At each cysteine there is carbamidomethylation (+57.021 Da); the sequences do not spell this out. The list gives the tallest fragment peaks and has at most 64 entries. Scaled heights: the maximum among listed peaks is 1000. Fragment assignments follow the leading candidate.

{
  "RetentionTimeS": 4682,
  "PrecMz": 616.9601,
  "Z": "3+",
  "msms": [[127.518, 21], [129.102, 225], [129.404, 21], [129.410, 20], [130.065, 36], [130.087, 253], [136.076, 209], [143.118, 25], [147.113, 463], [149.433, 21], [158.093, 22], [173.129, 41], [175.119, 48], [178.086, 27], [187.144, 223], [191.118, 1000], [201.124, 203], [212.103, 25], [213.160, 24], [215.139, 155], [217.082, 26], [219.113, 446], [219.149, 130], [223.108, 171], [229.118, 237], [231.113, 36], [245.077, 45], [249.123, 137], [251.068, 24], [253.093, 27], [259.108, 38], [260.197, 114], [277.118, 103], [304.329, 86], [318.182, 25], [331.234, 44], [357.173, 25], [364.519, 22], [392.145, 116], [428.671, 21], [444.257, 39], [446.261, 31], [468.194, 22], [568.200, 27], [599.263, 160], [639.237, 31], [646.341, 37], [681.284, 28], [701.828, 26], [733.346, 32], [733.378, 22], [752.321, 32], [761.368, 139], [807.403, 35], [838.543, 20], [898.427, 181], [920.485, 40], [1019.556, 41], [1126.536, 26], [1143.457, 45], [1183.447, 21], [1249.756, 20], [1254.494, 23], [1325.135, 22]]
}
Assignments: 147.113 [y1], 260.197 [y2], 331.234 [y3], 446.261 [y4], 646.341 [y6], 761.368 [y7], 898.427 [y8], 1126.536 [y10], 701.828 [y12²⁺], 219.113 [b2], 318.182 [b3], 129.102 [y1-H2O], 130.087 [y1-NH3], 191.118 [a2], 201.124 [int VE-CO], 217.082 [int ED-CO], 229.118 [int VE], 245.077 [int ED], 249.123 [int EF-CO], 253.093 [int HD], 259.108 [int EF-H2O], 277.118 [int EF], 392.145 [int FED]
Proposed sequence: AFVEFEDLHDAEDAIK (prob. 99%)
Mods: none; Chemical formula: C83H121N19O29; Calculated mass: 1847.8578 Da; Precursor error: +0.4 ppm; Explained intensity: 65%; Bond coverage: 11 of 15; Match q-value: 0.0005; Specificity: one end was not made by the enzyme; Stretches of unproven order: A1-F2, F5-E6, D7-L8, A11-E12

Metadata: The digesting enzyme was trypsin. The mass spectrometer was Q Exactive.